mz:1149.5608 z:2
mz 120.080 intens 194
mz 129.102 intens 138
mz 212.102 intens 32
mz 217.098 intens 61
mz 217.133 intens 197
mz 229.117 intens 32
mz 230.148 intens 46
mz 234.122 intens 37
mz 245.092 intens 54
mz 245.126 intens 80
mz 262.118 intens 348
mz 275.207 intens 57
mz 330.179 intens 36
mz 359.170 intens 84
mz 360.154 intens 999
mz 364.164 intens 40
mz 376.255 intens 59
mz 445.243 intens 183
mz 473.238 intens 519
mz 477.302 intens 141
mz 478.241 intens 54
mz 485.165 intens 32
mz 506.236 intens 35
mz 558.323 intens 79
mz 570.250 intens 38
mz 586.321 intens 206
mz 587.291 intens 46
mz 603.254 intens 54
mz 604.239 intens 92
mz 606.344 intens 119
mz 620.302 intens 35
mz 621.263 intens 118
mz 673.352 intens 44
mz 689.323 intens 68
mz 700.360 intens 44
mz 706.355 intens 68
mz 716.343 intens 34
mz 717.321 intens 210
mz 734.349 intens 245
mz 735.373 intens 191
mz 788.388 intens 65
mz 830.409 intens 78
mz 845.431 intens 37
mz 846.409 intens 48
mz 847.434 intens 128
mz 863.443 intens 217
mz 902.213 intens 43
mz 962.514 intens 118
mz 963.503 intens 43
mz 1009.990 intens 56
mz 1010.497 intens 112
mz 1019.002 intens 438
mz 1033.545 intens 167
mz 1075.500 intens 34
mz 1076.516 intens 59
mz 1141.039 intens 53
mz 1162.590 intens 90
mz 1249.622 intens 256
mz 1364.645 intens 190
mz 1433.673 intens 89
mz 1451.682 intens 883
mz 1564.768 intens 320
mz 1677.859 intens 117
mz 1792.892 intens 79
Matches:
* FNPFDLISDSEAVQEETTKK [0.99]
Modified residues: none; Elemental formula: C101H156N24O37; Monoisotopic mass: 2297.1063 Da; Mass error: +0.3 ppm; Intensity explained: 89%; Cleavages seen: 17 of 19; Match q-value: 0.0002; Protein: Protein piccolo (Pclo, Q9QYX7); Location: 170-189; Measured neutral mass: 2297.107 Da; Stretches of unproven order: F1-N2, Q14-E15
Fragment matches: internal PFD 360.154, y13 1451.682, internal PFDL 473.238, y18^2 1019.002, b2 262.118, y14 1564.768, y11 1249.622, b6 734.349, y7 863.443, b6-NH3 717.321, internal PFDLI 586.321, internal PF-CO 217.133, imm. F 120.080, y12 1364.645, y9 1033.545, y4 477.302, y1-H2O 129.102, b7 847.434, y5 606.344, y8 962.514, b5 621.263, y15 1677.859, y18-NH3^2 1010.497, b5-NH3 604.239, y10 1162.590, y13-H2O 1433.673, b3 359.170, internal PF 245.126, y16 1792.892, b7-NH3 830.409, a6 706.355, y3 376.255, b19^2 1076.516, y2 275.207, y18-H2O^2 1009.990, b5-H2O 603.254, b2-NH3 245.092, a4 478.241, p-NH3^2 1141.039, y7-NH3 846.409, internal TK 230.148, internal PFDLIS 673.352, y8+i 963.503, y7-H2O 845.431, a2 234.122, b4 506.236, b6-H2O 716.343, internal NP 212.102, internal DL 229.117

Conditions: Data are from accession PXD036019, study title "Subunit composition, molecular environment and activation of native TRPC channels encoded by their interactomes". The study covers Mus musculus and Rattus norvegicus. Conditions of this sample: material: brain plasma membrane-enriched fraction; genotype: TRPC1 knockout; treatment: affinity purification with anti-TRPC1 antibodies (1A+1B); extract: solubilised in ComplexioLyte CL-91. Digestion enzyme: trypsin.